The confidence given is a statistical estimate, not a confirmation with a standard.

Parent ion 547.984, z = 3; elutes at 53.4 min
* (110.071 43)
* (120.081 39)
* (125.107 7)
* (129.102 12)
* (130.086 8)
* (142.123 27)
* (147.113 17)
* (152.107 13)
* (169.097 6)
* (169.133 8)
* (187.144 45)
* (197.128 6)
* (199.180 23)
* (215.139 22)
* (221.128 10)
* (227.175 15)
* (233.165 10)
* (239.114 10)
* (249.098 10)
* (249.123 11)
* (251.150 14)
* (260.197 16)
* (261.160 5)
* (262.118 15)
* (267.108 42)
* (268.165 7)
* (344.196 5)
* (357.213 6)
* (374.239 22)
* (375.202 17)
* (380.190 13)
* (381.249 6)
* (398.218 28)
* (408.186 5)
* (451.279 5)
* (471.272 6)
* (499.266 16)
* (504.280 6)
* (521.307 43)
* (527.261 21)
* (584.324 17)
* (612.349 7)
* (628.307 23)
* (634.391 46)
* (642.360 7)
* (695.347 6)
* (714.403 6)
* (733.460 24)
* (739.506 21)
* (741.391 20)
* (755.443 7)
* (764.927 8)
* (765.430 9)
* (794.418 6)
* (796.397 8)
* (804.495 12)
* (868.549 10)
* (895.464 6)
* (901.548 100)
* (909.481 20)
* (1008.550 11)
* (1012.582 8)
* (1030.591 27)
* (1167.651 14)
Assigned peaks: 147.113 y1 +K, 260.197 y2 +L, 374.239 y3 +N, 521.307 y4 +F, 261.160 y4(2+), 634.391 y5 +L, 733.460 y6 +V, 804.495 y7 +A, 901.548 y8 +P, 451.279 y8(2+), 1030.591 y9 +E, 1167.651 y10 +H, 584.324 y10(2+), 714.403 y12(2+) +FL, 764.927 y13(2+) +T, 215.139 b2 +LT, 612.349 b5 +FLH, 741.391 b6 +E, 909.481 b8 +PA, 1008.550 b9 +V, 129.102 y1-H2O, 130.086 y1-NH3, 357.213 y3-NH3, 504.280 y4-NH3, 1012.582 y9-H2O, 197.128 b2-H2O, 344.196 b3-H2O, 187.144 a2, 169.097 PA internal, 221.128 TF-CO internal, 239.114 HE-CO internal, 249.098 HE-H2O internal, 249.123 TF internal, 251.150 LH internal, 262.118 FN internal, 267.108 HE internal, 268.165 PAV internal, 375.202 LFN internal, 380.190 LHE internal, 381.249 PAVL internal, 398.218 FLH internal, 499.266 TFLH internal, 527.261 FLHE internal, 642.360 PAVLFN internal, 110.071 immonium H, 120.081 immonium F, 765.430 y13(2+) isotope
Ranking:
* LTFLHEPAVLFNLK 0.99
Mods: none
Molecular formula: C80H124N18O19
Intensity explained: 81%
Backbone bonds with an ion: 12 of 13
Protein: Myosin-6 (MYH6, P13533)
Position in protein: 93-106
Observed mass: 1640.930 Da
Residues whose order the peaks leave open: F3-L4

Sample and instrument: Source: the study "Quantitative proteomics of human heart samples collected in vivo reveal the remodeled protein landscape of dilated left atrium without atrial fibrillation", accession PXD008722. Sample organism: Homo sapiens. Sample conditions: material: right atrium biopsy; clinical group: mitral valve regurgitation; fraction: 6. Enzyme used for proteolysis: trypsin. Acquisition details: instrument Q Exactive, fragmentation HCD.